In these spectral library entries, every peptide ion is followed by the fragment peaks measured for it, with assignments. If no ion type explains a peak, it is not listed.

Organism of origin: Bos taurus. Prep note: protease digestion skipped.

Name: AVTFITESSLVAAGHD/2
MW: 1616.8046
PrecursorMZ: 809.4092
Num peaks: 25
110.071 13 H immonium
120.080 17 F immonium
143.117 9 a2
171.112 9 b2
221.127 6 int. TF-CO
249.122 14 int. TF
254.148 12 b3-H2O
271.102 6 y2
272.159 15 b3
328.124 7 y3
391.232 5 a4
399.159 7 y4
401.216 15 b4-H2O
419.227 9 b4
470.196 19 y5
532.312 5 b5
569.265 8 y6
769.379 9 y8
856.412 22 y9
985.447 22 y10
1068.495 7 y11-H2O
1086.501 100 y11
1199.584 38 y12
1346.648 15 y13
1447.702 10 y14
Confidence: 99%

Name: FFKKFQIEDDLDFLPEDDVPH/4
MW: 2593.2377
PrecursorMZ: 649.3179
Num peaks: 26
110.071 3 H immonium
120.080 24 F immonium
156.076 4 y1
199.107 2 int. PE-CO
227.102 3 int. PE
235.118 5 y2-H2O
253.128 23 y2
267.148 4 a2
342.128 1 int. PED
360.102 1 int. EDD
457.154 6 int. PEDD
459.171 2 int. DDLD
556.223 7 int. PEDDV
582.250 5 y5
711.290 5 y6
808.344 86 y7
826.460 1 b6
939.544 3 b7
1183.610 2 b9
1298.633 17 b10
1411.719 6 b11
1508.727 3 b12-H2O
1526.751 100 b12
1645.818 12 a13
1673.810 25 b13
1786.892 5 b14
Confidence: 99%

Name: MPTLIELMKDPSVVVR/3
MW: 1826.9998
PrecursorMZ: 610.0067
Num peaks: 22
104.052 9 M immonium
199.107 2 int. PT
215.138 2 int. TL
243.132 2 int. IE
330.147 2 b3
450.267 2 y8++
554.317 3 int. PTLIE
559.356 3 y5
627.845 2 y11-H2O++
636.848 5 y11++
656.406 31 y6
667.402 2 int. PTLIEL
771.432 12 y7
798.439 3 b7
899.523 6 y8
1030.566 5 y9
1143.648 4 y10
1272.687 5 y11
1385.779 15 y12
1498.861 17 y13
1599.908 32 y14
1696.959 100 y15
Confidence: 99%

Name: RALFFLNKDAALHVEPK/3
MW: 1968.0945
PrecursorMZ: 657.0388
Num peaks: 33
110.071 3 H immonium
120.081 4 F immonium
129.102 8 y1-H2O
226.154 2 y2-H2O
244.165 13 y2
355.196 3 y3-H2O
488.297 4 b4
607.370 2 a5
609.334 4 y5
635.365 9 b5
720.453 3 a6
722.418 3 y6
748.449 5 b6
793.456 4 y7
862.491 5 b7
979.517 13 y9
1088.589 5 b9-NH3
1105.616 12 b9
1107.613 5 y10
1176.649 3 b10
1221.658 4 y11
1332.771 2 a12
1360.766 4 b12
1469.830 6 a13
1480.808 2 b13-NH3
1497.828 13 b13
1568.898 4 a14
1596.897 13 b14
1697.947 4 a15
1708.919 7 b15-NH3
1725.944 44 b15
1822.990 2 b16
1969.095 100 parent
Confidence: 99%

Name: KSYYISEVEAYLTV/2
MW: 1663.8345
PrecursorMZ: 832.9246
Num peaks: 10
136.075 71 Y immonium
219.133 36 y2
655.342 14 b5
871.413 13 b7
970.481 20 b8
1099.519 45 b9
1170.565 100 b10
1305.638 11 a11
1333.626 82 b11
1446.714 30 b12
Confidence: 99%